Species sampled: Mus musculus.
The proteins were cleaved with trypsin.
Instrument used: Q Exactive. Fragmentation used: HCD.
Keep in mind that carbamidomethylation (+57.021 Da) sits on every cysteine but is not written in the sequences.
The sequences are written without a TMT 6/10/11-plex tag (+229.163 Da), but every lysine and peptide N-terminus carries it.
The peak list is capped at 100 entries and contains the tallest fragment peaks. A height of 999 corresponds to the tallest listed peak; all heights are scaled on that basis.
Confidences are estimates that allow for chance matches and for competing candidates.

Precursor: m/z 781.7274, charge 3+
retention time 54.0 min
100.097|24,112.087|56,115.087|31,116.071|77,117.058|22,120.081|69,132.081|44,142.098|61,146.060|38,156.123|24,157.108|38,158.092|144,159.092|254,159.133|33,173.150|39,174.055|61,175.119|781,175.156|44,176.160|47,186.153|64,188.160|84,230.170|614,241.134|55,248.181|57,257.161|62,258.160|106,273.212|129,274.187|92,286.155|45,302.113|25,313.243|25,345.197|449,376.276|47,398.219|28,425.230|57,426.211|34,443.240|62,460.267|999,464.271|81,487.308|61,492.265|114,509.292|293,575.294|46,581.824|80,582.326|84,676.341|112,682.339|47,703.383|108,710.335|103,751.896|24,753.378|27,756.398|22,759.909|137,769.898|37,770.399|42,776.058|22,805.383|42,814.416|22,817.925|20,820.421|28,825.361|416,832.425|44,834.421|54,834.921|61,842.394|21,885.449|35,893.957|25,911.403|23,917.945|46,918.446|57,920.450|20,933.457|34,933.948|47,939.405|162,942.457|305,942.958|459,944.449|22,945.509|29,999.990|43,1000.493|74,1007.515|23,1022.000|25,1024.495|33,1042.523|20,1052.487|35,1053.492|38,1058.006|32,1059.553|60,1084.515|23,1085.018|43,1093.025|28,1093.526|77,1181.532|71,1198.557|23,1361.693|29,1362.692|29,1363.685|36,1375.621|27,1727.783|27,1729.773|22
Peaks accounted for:
175.119	y1 +R
274.187	y2 +V
460.267	y3 +W
575.294	y4 +D
676.341	y5 +T
805.383	y6 +E
581.824	y7(2+) +K
759.909	y10(2+) +NLE
999.990	y13(2+) +FW[Dioxidation]D
345.197	b1 +D
492.265	b2 +F
710.335	b3 +W[Dioxidation]
825.361	b4 +D
939.405	b5 +N
1052.487	b6 +L
1181.532	b7 +E
769.898	b8(2+) +K
834.421	b9(2+) +E
942.457	b11(2+) +TD
157.108	y1-H2O
158.092	y1-NH3
257.161	y2-NH3
443.240	y3-NH3
917.945	y12-NH3(2+)
933.457	b11-H2O(2+)
933.948	b11-NH3(2+)
464.271	a2
682.339	a3
911.403	a5
1024.495	a6
776.058	precursor-NH3(3+)
258.160	int WV-CO
286.155	int WV
302.113	int DW
487.308	int EK
703.383	int KETD
112.087	imm. R-NH3
120.081	imm. F
159.092	imm. W
230.170	intact tag
582.326	y7(2+) M+1
770.399	b8(2+) M+1
834.921	b9(2+) M+1
918.446	y12-NH3(2+) M+1
942.958	b11(2+) M+1
1000.493	y13(2+) M+1
1053.492	b6 M+1
Top hit: DFW[Dioxidation]DNLEKETDWVR, probability 90%
PTMs: dioxidation on W3
Molecular formula: C100[13C]8H157N23[15N]2O33
Matched intensity: 75%
Bonds covered: 13 of 13
From protein: Apolipoprotein A-I (Apoa1, Q00623)
Measured neutral mass: 2342.160 Da
Residues the ladder does not order: none